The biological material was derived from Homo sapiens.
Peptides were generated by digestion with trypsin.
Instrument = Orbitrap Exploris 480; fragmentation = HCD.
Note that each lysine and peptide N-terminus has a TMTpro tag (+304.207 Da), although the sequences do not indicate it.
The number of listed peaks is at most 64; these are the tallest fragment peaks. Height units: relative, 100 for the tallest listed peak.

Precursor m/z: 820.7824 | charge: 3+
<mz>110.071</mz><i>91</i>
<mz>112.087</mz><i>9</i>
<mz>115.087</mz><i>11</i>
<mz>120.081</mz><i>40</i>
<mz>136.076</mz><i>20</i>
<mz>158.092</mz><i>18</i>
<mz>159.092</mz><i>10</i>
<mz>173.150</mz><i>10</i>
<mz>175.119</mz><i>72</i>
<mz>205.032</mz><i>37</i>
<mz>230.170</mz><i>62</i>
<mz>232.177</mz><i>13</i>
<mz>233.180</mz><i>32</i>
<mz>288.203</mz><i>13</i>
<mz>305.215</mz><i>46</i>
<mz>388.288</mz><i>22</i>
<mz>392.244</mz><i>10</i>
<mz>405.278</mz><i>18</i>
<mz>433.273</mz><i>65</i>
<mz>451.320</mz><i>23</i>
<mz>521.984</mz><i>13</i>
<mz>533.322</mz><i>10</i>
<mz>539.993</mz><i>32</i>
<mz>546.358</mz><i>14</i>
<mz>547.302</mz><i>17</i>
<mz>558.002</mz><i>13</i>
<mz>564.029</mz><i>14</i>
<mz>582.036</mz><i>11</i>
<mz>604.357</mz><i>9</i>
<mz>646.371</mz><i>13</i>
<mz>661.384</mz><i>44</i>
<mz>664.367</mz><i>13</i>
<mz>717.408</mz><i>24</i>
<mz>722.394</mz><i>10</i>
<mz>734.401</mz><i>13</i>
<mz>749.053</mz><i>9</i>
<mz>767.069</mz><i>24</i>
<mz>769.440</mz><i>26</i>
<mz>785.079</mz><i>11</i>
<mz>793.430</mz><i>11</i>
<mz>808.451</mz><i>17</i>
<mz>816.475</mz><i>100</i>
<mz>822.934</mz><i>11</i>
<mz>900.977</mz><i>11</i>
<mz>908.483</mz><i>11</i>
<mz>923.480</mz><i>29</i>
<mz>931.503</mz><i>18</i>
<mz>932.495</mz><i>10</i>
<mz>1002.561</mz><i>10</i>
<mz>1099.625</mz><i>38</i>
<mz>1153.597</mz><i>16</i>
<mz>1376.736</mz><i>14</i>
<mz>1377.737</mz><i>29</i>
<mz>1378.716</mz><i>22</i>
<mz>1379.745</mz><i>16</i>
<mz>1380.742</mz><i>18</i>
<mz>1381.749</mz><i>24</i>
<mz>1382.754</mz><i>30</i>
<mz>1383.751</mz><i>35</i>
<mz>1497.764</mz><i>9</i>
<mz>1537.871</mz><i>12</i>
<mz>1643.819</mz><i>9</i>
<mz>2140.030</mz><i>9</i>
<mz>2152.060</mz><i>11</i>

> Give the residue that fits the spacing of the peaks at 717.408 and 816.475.
The residue mass of valine (V) is 99.068, which matches the gap of 99.067.

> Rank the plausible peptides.
QLDFN(deam)SSKDVAVMQLR
Probability: 99%

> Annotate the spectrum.
112.087 imm R-NH3 | 120.081 imm F | 158.092 y1-NH3 | 175.119 y1 | 288.203 y2 | 305.215 whole tag | 405.278 a1 | 433.273 b1 | 546.358 b2 | 547.302 y4 | 646.371 y5 | 661.384 b3 | 717.408 y6 | 769.440 y11^2+ | 808.451 b4 | 816.475 y7 | 822.934 b9^2+ | 923.480 b5 | 931.503 y8 | 1537.871 y11